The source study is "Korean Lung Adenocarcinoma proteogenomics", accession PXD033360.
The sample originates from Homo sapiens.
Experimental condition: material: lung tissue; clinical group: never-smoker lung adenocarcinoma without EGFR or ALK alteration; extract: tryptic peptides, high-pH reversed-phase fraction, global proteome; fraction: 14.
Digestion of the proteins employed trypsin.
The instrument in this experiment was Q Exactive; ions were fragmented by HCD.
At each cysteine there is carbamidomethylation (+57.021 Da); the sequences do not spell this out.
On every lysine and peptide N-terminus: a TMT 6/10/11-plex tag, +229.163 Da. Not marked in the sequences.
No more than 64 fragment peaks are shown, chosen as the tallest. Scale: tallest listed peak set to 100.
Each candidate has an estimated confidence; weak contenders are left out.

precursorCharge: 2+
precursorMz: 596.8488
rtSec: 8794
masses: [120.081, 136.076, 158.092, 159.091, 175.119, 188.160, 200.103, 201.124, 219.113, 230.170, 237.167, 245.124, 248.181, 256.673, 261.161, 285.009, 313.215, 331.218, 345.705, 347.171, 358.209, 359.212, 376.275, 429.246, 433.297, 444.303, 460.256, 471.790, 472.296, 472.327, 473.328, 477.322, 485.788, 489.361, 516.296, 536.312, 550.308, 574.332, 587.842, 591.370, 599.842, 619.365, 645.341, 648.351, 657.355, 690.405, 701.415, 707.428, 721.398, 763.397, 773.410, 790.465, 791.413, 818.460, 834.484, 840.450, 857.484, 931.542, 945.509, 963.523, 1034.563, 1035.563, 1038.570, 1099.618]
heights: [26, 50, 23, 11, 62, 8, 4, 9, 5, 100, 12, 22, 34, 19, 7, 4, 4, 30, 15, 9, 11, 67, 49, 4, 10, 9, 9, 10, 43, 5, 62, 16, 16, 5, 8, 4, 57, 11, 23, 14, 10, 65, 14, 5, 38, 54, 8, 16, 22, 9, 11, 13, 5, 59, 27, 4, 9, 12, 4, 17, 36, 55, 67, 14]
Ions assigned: 175.119 (y1) | 574.332 (y5) | 721.398 (y6) | 834.484 (y7) | 359.212 (b1) | 472.296 (b2) | 619.365 (b3) | 690.405 (b4) | 818.460 (b5) | 931.542 (b6) | 158.092 (y1-17) | 245.124 (y2-17) | 358.209 (y3-17) | 331.218 (a1) | 444.303 (a2) | 591.370 (a3) | 790.465 (a5) | 587.842 (precursor-18^2) | 347.171 (FAQ internal) | 460.256 (IFAQ internal) | 120.081 (immonium F) | 230.170 (tag ion)
What it could be: {"EIFAQLSR": "confident"}
Elemental formula: C51[13C]4H90N13[15N]O15
Monoisotopic mass: 1191.6815 Da
Explained intensity: 49%
Cleavages seen: 7 of 7
Protein's organism: Homo sapiens
Observed mass: 1191.683 Da
Stretches of unproven order: none